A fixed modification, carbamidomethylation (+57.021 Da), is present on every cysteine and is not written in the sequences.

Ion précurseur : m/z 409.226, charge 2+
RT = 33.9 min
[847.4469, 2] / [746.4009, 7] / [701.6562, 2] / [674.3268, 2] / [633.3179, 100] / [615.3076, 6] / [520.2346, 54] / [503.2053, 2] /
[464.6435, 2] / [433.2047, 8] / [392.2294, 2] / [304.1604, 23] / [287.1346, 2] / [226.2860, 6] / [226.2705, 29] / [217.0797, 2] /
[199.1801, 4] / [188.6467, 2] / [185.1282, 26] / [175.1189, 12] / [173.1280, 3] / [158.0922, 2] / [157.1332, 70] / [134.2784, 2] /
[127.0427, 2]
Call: ALLSEER
ID confidence: confident
Mods: none
Molecular formula: C34H60N10O13
Monoisotopic mass: 816.4341 Da
Matched intensity: 84%
Backbone bonds with an ion: 6 of 6
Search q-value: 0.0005
From protein: Uncharacterized protein (CHLRE_12g494750v5, A8JDN4)
Residues: 57-63
Neutral mass: 816.437 Da
Stretches of unproven order: none
Fragment matches:
633.3179 → y5
157.1332 → a2
520.2346 → y4
185.1282 → b2
304.1604 → y2
175.1189 → y1
433.2047 → y3
746.4009 → y6
615.3076 → y5-H2O
217.0797 → internal SE
158.0922 → y1-NH3
287.1346 → y2-NH3
503.2053 → y4-NH3

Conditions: The study's record names Synechocystis sp. PCC 6803 and Chlamydomonas reinhardtii. The sample: extract: co-immunoprecipitation eluate, in-gel trypsin digest. The digest was prepared with trypsin. The experiment used HCD for fragmentation.